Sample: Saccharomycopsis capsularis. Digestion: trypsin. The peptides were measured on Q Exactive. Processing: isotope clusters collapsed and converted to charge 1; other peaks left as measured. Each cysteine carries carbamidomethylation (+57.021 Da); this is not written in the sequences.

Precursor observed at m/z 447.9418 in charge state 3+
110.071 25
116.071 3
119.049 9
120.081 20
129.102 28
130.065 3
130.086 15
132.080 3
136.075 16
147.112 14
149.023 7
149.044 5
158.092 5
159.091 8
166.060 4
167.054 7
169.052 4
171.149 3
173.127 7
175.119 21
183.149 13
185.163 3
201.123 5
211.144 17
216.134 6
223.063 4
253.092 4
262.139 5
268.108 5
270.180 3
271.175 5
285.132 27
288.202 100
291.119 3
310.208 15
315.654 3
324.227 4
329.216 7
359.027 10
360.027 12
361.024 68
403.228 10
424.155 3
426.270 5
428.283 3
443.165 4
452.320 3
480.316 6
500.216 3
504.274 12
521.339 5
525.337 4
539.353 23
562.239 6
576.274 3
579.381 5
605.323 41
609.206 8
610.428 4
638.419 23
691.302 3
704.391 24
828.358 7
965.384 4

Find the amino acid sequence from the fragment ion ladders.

The precursor has m/z 447.9418 and charge 3+, which gives a neutral mass of 1340.804 Da.

y series, reading in from the C-terminus, initial value water plus a proton (19.018):
y1 175.119: +156.101 = R
y2 288.202: +113.083 = L/I
y3 403.228: +115.026 = D
y4 504.274: +101.046 = T
y5 605.323: +101.049 = T
y6 704.391: +99.068 = V
From the last y ion to the intact peptide (MH+): 637.42 = unidentified residues

The b-ion series, read from the N-terminus, with a start of 1.007 (one proton):
b2 216.134: +215.127 = a gap that may be K + S (this step gives no order)
b3 329.216: +113.082 = L/I
b4 426.270: +97.054 = P
b5 539.353: +113.083 = L/I
b6 638.419: +99.066 = V

Reading, N- to C-terminus: (215.127 Da)LPLVVTTDLR (unresolved stretches are given as masses). I and L are not distinguished.

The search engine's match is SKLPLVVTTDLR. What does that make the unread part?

Gap 215.127 -> SK (215.127)
Whole peptide: calculated 1340.803 Da, measured 1340.804.

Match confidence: secure, 99%
Fragment ions:
158.09,y1-NH3
175.12,y1
216.13,b2
270.18,b5++
271.18,y2-NH3
288.20,y2
324.23,int. LPL
329.22,b3
403.23,y3
426.27,b4
452.32,int. KLPL
504.27,y4
521.34,b5-H2O
539.35,b5
605.32,y5
610.43,a6
638.42,b6
704.39,y6